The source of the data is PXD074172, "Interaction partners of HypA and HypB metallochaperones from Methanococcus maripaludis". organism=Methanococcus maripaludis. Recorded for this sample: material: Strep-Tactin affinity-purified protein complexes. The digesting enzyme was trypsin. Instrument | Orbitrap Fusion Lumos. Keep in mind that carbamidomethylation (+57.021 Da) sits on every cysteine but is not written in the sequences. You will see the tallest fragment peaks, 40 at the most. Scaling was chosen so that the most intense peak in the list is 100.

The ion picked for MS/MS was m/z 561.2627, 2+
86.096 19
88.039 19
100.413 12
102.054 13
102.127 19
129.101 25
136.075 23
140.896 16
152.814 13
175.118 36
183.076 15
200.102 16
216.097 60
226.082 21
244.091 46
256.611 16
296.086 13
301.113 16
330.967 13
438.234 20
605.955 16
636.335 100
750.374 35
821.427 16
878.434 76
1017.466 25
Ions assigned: 438.234 [y4], 636.335 [y6 +PT], 750.374 [y7 +N], 878.434 [y9 +GA], 244.091 [b2 +NE], 301.113 [b3 +G], 129.101 [y1-H2O], 226.082 [b2-H2O], 216.097 [a2], 102.054 [imm. E]
Leading candidate: NEGANPTGSFK - 99%
Calculated mass: 1120.5149 Da
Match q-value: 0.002
Neutral mass: 1120.511 Da
Order not shown by the fragments: N1-E2, P6-T7, G8-K11